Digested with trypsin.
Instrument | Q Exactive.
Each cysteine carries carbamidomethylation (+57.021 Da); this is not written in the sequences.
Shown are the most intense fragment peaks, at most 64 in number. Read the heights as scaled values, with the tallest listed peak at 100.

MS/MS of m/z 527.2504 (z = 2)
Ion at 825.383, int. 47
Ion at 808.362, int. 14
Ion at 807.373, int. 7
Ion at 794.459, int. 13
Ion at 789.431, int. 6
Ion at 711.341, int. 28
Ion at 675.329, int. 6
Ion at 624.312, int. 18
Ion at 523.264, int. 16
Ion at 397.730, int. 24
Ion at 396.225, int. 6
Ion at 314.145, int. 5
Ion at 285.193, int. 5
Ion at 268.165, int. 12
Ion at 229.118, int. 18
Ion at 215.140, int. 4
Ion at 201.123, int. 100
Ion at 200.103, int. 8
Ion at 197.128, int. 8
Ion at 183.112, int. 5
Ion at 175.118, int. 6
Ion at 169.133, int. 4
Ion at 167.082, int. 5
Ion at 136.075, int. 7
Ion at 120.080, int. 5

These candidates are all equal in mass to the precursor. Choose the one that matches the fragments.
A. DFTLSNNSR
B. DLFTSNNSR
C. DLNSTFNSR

C fits best. The b and y ions that match come to 1 for A, 3 for B and 6 for C.

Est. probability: 99%
Peak annotations: 175.118: y1, 523.264: y4, 624.312: y5, 711.341: y6, 825.383: y7, 229.118: b2, 807.373: y7-H2O, 808.362: y7-NH3, 201.123: a2, 120.080: Imm-F